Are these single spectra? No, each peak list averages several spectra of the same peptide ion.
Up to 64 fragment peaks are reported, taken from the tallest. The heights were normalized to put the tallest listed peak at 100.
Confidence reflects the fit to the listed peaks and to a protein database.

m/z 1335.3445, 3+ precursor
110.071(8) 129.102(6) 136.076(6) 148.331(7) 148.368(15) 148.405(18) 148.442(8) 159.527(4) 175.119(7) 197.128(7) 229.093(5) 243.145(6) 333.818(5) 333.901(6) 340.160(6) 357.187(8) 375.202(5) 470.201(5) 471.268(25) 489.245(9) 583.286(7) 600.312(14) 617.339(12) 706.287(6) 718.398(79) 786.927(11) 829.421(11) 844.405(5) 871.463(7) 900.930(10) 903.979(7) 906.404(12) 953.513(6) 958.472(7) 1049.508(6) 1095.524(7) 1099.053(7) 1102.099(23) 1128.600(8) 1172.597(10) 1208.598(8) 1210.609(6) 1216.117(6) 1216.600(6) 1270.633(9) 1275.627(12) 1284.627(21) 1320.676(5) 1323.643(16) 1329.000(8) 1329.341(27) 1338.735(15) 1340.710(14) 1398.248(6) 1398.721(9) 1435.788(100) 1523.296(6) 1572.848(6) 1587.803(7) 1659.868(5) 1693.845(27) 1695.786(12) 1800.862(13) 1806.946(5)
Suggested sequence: LFNNKPDEHLDYSN(+0.98)IPTVVFSHPPIGTVGLTEPQAR, very strong
Elemental formula: C181H275N47O56; Calculated mass: 4003.0116 Da; Share of listed intensity explained: 65%; Bond coverage: 19 of 35; Protein: Glutathione reductase (gor, P06715); Location: 325-360; Taxon: Escherichia coli
Interpreted peaks: 175.12 is y_1+, 471.27 is y_4+, 600.31 is y_5+, 871.46 is y_8+, 1128.60 is y_11+, 1338.74 is y_13+, 1435.79 is y_14+, 718.40 is y_14++, 1572.85 is y_15+, 786.93 is y_15++, 1659.87 is y_16+, 1806.95 is y_17+, 903.98 is y_17++, 953.51 is y_18++, 1102.10 is y_21++, 1398.72 is y_26++, 1210.61 is y_33+++, 375.20 is b_3+, 489.25 is b_4+, 617.34 is b_5+, 829.42 is b_7+, 1095.52 is b_9+, 1208.60 is b_10+, 1323.64 is b_11+, 1216.60 is b_21++, 583.29 is y_5-NH3+, 1693.85 is b_31-H2O++, 1329.34 is prec-H2O+++, 229.09 is internal NN, 243.15 is internal NK, 357.19 is internal NNK, 110.07 is immonium H, 136.08 is immonium Y

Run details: The material is from Escherichia coli. Tandem mass spectra were obtained by HCD.